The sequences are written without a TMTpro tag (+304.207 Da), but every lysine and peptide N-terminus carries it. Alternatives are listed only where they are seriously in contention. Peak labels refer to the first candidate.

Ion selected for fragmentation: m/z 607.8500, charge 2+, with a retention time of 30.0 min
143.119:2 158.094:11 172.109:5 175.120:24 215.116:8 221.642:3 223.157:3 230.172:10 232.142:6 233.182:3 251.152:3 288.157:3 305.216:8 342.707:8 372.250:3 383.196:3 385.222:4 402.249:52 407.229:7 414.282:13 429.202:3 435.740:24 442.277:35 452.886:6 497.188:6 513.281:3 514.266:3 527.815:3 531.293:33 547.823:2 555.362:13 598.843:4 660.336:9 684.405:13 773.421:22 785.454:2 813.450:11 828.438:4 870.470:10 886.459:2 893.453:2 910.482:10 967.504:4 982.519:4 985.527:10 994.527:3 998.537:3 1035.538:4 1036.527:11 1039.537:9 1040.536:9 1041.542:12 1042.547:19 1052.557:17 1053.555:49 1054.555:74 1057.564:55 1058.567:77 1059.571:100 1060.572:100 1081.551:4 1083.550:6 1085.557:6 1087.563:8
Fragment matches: y1 +R (175.120) | y2 +G (232.142) | y4 +GL (402.249) | y5 +E (531.293) | y6 +E (660.336) | y7 +I (773.421) | b1 +H (442.277) | b2 +I (555.362) | b3 +E (684.405) | b4 +E (813.450) | b4++ (407.229) | b5 +G (870.470) | b5++ (435.740) | y1-NH3 (158.094) | y2-NH3 (215.116) | y4-NH3 (385.222) | y5-H2O (513.281) | y5-NH3 (514.266) | a1 (414.282) | a4 (785.454) | parent-H2O++ (598.843) | int. IEEG (429.202) | cleaved tag (305.216)
Peptide matches:
#1 HIEEGLGR (confidence 99%)
Formula: C46[13C]7H88N14[15N]2O16 | Monoisotopic mass: 1213.6740 Da | Mass error: +9.4 ppm | Matched intensity: 32% | Bond coverage: 7 of 7 | Order not shown by the fragments: none

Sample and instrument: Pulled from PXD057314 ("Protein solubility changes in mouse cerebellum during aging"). The sample was obtained from Mus musculus. The study examines how protein solubility in mouse cerebellum changes with age, profiling soluble and insoluble (insolubilome) tissue fractions. Samples were pooled in one 18-plex TMT set, and each run is one basic pH reverse phase fraction of that pooled mix. Sample details: run type: fraction series; material: cerebellum; fraction: 42. Digestion protease: trypsin. Data were collected with HCD fragmentation on Orbitrap Exploris 480.